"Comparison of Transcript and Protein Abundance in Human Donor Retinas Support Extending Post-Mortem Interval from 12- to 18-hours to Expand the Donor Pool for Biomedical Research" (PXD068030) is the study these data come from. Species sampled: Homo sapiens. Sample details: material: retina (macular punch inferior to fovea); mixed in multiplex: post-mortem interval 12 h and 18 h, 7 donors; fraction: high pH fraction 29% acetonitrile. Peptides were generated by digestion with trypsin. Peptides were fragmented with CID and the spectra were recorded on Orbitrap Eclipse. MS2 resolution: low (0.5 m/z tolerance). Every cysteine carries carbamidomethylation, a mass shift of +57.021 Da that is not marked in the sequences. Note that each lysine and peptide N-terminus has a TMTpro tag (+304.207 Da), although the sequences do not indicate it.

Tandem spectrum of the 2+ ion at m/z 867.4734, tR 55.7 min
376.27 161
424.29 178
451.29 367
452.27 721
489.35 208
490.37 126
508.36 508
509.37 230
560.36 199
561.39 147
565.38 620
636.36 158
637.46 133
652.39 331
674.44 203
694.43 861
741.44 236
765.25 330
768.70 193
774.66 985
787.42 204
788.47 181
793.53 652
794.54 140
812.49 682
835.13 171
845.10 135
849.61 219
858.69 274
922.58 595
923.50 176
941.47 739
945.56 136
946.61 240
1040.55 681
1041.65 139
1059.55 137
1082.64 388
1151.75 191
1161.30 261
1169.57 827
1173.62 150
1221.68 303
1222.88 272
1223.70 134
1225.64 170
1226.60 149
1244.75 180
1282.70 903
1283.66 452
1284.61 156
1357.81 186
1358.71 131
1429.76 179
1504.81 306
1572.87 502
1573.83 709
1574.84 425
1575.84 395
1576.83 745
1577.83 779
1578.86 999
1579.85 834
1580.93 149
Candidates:
1. FIEVECSNK (99%)
Molecular formula: C64[13C]14H126N14[15N]4O23S; Mass error: +0.4 ppm; Bonds covered: 7 of 8; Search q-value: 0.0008; From protein: Cytosolic non-specific dipeptidase (CNDP2, Q96KP4)
Annotation: a1 424.29; y1 451.29; b1 452.27; y2 or b2 565.38; y3 652.39; b3 694.43; b4 793.53; b4 M+1 794.54; y4 812.49; parent-H2O²⁺ 858.69; b5 922.58; y5 941.47; y6 1040.55; y6 M+1 1041.65; b6 1082.64; y7 1169.57; y8 1282.70